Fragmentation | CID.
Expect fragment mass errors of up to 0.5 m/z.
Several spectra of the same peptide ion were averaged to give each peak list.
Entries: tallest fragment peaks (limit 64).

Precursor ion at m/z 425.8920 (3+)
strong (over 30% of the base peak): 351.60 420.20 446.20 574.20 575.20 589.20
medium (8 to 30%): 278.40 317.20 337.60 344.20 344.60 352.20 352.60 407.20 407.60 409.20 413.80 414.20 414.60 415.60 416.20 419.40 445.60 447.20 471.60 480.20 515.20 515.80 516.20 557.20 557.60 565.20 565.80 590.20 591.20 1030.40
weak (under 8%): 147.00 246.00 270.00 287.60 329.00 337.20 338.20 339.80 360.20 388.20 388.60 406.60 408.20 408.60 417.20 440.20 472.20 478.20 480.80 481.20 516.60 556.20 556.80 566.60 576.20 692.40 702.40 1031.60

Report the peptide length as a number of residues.
Residues: 11.

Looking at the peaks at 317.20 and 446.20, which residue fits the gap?
The distance between the peaks is 129.00, which fits the residue mass of glutamate (E), 129.04.

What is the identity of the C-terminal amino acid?
The residue is lysine (K).

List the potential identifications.
VM[Oxidation]IDNLQEAVK, probability 0.99

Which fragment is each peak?
y1 = 147.00 | y2 = 246.00 | y3 = 317.20 | y4 = 446.20 | y5 = 574.20 | y5^2 = 287.60 | y6^2 = 344.20 | y9^2 = 515.20 | b3 = 360.20 | b6 = 702.40 | b6^2 = 351.60 | b7^2 = 416.20 | b8^2 = 480.20 | b9 = 1030.40 | b10^2 = 565.20 | b5 or y10^2 = 589.20 | parent-18^3 = 420.20 | y4 iso1 = 447.20 | y5 iso1 = 575.20 | b9 iso1 = 1031.60

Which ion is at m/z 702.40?
The identity of the m/z 702.40 peak is b6: the first 6 residues (VMIDNL), charge 1+.

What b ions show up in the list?
b3, b6, b7, b8, b9 and b10.

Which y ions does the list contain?
y1, y2, y3, y4, y5, y6 and y9.